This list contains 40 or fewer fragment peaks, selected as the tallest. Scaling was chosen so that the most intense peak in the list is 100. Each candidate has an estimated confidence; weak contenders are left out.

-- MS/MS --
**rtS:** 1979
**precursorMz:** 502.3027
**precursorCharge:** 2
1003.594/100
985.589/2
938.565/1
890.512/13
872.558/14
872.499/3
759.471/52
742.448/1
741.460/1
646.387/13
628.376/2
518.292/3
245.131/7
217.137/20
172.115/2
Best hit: MILKRTEL
Chance of being right: 99%
Could also be: -
Modified residues: none | Theoretical neutral mass: 1002.5896 Da | Mass error: +1.3 ppm | Backbone bonds with an ion: 5 of 7 | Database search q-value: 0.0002 | Protein match: Cytohesin-interacting protein (CYTIP, O60759) | Location: 167-174 | Order taken from the database: R5-E7
Fragment annotation:
- p, 1003.594
- y6, 759.471
- a2, 217.137
- y7, 872.558
- y5, 646.387
- b2, 245.131
- b7, 872.499
- y4, 518.292
- y5-H2O, 628.376
- y6-H2O, 741.460
- y6-NH3, 742.448

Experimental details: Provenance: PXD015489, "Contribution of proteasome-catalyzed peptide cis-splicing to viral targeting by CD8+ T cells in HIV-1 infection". Species: Homo sapiens. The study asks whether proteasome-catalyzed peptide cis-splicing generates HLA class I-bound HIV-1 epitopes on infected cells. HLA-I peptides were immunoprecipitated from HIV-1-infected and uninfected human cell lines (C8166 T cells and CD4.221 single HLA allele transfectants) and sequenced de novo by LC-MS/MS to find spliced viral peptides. Sample conditions: strain: C8166; material: T cell line cells; treatment: HIV-1 IIIB infection; extract: HLA class I-bound peptides (W6/32 immunoprecipitation). No digest: the peptides were measured without adding a protease. The instrument in this experiment was Orbitrap Fusion Lumos.